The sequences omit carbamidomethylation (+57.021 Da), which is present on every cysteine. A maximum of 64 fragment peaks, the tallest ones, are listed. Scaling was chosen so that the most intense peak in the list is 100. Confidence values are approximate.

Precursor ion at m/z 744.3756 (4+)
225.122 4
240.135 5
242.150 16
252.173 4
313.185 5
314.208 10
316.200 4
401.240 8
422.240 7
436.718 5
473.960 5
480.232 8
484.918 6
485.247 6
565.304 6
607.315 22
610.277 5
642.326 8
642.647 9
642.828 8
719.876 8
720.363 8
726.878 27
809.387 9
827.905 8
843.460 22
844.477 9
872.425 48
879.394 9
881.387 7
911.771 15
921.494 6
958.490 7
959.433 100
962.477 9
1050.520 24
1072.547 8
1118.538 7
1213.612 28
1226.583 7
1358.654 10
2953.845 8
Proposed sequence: LQAEPRPEEPPNYPAAPASDPLREGSGK at M+1
Estimated probability: 90%
Modifications: none | Chemical formula: C129H201N37O44 | Explained intensity: 48% | Bond coverage: 10 of 27 | Protein: Lysine-specific demethylase 5C (KDM5C, P41229) | Species: Homo sapiens
Annotated peaks:
| m/z | ion |
|---|---|
| 872.425 | b16-NH3 2+ |
| 1213.612 | y12 |
| 726.878 | y15 2+ |
| 1050.520 | b9 |
| 843.460 | y8 |
| 607.315 | y12 2+ |
| 242.150 | b2 |
| 1358.654 | b12 |
| 962.477 | y19 2+ |
| 642.828 | y13 2+ |
| 958.490 | y9 |
| 422.240 | y8 2+ |
| 484.918 | y15 3+ |
| 921.494 | b8 |
| 240.135 | PAA internal |
| 313.185 | b3 |
| 225.122 | b2-NH3 |

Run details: organism=Homo sapiens. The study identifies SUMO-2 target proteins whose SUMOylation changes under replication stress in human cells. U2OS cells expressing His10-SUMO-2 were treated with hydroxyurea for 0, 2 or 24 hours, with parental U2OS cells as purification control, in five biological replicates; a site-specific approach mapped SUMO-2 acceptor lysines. The peptides result from digestion with trypsin. Fragmentation technique: HCD.